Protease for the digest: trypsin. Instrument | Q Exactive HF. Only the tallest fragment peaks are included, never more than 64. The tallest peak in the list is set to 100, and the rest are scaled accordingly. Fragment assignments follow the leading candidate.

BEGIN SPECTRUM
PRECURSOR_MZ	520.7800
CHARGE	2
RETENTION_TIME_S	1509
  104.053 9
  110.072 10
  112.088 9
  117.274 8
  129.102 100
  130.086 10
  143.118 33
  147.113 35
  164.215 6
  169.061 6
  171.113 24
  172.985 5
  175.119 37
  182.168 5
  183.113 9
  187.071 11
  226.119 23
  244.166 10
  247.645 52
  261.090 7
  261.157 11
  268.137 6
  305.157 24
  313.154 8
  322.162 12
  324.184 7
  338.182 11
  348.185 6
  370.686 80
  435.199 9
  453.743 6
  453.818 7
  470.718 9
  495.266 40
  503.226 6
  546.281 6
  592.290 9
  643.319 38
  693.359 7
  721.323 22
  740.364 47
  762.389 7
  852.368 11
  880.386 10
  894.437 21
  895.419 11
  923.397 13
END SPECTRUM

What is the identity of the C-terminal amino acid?
K, lysine.

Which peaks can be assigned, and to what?
y1+ (147.11), y2+ (261.16), y3+ (348.19), y5+ (546.28), b2+ (268.14), b4+ (495.27), b6+ (693.36), b8+ (894.44), y1-H2O+ (129.10), y1-NH3+ (130.09), y6-NH3++ (322.16), b6-H2O++ (338.18), b7-H2O+ (762.39), imm(R-NH3) (112.09)

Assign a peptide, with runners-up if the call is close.
[-17.0265]-QRLNPTSNK
Probability: 99%
Alternative assignments: none

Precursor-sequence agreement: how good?
The calculated value is m/z 520.7778, and the resulting error is +4.2 ppm.

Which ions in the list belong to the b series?
b2, b4, b6 and b8.